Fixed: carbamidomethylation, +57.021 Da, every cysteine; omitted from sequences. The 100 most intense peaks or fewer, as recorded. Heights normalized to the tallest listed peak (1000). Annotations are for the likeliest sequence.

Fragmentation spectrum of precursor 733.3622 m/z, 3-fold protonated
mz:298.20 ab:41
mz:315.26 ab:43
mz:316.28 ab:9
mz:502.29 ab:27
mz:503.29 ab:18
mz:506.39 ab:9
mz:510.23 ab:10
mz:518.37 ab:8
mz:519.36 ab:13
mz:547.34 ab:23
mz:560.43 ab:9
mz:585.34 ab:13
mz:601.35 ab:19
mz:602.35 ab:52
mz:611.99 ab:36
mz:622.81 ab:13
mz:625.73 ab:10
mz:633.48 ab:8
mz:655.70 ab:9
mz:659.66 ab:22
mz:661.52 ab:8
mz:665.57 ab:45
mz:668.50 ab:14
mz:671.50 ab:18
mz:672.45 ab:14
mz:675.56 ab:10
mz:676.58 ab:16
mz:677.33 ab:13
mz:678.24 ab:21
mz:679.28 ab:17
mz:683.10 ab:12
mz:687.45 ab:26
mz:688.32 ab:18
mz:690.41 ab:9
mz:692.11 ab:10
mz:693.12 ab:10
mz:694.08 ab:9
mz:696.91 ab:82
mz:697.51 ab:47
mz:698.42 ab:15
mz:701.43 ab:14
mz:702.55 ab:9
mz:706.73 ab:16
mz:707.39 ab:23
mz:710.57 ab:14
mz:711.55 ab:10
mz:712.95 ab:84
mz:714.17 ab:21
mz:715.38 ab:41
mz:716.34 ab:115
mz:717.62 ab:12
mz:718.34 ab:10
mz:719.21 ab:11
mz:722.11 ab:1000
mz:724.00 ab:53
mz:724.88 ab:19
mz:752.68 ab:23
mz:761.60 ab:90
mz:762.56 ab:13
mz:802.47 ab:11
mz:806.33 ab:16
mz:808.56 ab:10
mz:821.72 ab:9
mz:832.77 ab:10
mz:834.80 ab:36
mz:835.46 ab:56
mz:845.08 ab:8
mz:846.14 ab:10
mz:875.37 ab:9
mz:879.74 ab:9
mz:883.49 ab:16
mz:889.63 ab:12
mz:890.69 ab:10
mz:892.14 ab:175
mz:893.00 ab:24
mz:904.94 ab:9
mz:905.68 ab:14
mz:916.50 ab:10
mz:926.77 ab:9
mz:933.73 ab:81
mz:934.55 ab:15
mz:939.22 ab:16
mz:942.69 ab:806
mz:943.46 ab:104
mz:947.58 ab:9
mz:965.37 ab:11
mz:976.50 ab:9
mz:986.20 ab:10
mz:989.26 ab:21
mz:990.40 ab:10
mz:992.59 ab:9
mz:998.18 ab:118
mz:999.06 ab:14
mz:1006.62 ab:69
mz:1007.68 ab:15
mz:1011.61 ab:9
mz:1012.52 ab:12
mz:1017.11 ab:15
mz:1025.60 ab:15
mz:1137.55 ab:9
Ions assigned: 547.34 y9(2+) | 611.99 y10(2+) | 696.91 y12(2+) | 761.60 y13(2+) | 834.80 y14(2+) | 892.14 y15(2+) | 942.69 y16(2+) | 1006.62 y17(2+) | 315.26 b2 | 933.73 y16-H2O(2+) | 298.20 b2-NH3
Possible peptides:
1. WQTNFEGLEQYTAKPMVR (prob. 99%)
Calculated mass: 2197.0626 Da | Mass error: +1.0 ppm | Bond coverage: 8 of 17 | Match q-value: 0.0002 | Measured neutral mass: 2197.065 Da

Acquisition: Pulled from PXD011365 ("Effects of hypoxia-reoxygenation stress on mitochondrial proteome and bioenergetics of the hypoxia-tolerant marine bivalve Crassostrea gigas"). Origin (species): Magallana gigas. The sample: material: gill mitochondria; extract: phosphoprotein-enriched mitochondrial proteins. Digest: trypsin. Fragment m/z values are accurate only to about 0.5.